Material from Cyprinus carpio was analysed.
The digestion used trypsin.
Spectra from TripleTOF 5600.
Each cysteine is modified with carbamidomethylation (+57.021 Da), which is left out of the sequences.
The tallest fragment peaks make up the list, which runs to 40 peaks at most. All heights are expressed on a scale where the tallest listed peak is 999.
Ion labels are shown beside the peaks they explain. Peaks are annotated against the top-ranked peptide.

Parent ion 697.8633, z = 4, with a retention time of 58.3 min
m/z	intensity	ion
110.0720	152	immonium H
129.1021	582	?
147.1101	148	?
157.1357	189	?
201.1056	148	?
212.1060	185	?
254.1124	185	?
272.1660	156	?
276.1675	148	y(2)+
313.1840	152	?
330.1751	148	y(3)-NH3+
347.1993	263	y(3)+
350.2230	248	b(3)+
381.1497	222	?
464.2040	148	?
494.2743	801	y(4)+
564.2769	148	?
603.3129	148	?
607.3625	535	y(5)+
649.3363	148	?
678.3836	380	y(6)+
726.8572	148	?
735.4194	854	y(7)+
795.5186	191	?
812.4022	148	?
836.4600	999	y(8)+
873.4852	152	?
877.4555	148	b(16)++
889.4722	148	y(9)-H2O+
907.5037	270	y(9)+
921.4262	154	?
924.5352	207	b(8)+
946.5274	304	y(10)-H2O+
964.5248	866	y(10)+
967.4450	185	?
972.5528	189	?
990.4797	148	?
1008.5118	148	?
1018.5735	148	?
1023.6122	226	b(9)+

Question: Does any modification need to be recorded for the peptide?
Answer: Negative.

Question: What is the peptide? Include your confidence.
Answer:
#1 VIHKAFVEVNEEGTEAAGATGAIFATR, probability 0.99

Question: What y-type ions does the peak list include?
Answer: y2, y3, y4, y5, y6, y7, y8, y9 and y10.

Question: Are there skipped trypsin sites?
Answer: n = 1; after K4.